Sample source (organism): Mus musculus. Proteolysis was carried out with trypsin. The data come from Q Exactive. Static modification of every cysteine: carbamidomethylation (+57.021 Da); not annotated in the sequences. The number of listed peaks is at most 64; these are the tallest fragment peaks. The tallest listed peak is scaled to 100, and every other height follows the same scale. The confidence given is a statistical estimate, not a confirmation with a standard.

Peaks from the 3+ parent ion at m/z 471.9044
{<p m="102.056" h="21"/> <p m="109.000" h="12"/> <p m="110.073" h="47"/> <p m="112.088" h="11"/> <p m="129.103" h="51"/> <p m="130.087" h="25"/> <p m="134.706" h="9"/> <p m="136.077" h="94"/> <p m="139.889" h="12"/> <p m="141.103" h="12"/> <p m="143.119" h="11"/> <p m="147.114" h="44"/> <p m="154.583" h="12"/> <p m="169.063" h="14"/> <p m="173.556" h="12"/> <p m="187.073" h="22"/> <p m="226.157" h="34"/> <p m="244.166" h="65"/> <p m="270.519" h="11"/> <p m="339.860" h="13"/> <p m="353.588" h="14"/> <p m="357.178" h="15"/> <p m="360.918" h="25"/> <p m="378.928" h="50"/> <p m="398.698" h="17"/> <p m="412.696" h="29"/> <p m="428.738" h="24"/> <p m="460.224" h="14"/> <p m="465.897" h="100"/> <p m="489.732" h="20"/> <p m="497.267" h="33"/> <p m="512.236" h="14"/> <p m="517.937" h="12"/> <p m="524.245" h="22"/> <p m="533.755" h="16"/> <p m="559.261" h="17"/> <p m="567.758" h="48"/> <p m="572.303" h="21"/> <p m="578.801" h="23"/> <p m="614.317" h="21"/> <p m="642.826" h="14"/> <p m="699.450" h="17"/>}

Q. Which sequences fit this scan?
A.
1. EGAYHRQPGSSPK (prob. 0.99)

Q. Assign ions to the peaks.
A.
  465.90 prec-18^3
  136.08 immonium Y
  244.17 y2
  129.10 y1-18
  110.07 immonium H
  147.11 y1
  226.16 y2-18
  497.27 y9^2
  412.70 b7-18^2
  130.09 y1-17
  428.74 y8^2
  578.80 y10^2
  187.07 b2
  102.06 a1
  572.30 y6
  614.32 y11^2
  489.73 b9-18^2
  642.83 y12^2
  169.06 b2-18
  112.09 immonium R-17

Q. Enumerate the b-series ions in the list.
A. b2.

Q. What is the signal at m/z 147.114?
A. You are looking at y1 at m/z 147.114, which corresponds to the last residue (K), charge 1+.